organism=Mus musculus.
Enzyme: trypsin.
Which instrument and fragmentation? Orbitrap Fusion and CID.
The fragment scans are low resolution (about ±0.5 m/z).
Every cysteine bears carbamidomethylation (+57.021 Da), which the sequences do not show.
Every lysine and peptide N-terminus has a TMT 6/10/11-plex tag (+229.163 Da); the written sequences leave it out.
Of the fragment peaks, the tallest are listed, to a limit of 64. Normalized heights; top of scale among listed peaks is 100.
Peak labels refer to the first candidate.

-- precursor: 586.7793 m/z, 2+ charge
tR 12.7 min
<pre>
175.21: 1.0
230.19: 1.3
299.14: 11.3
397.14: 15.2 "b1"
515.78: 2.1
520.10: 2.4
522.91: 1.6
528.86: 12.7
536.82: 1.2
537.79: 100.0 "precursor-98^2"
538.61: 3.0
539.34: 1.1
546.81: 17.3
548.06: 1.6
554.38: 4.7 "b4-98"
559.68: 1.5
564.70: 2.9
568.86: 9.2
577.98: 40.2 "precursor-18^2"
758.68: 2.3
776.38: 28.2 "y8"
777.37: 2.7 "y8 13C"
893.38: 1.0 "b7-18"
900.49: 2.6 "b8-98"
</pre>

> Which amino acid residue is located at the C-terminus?
R, arginine.

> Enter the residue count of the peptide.
Peptide length = 9 residues.

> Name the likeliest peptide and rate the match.
1) S(ph)PTGSTASR - near certain

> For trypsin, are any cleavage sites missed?
Count: 0.

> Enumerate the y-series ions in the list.
y8.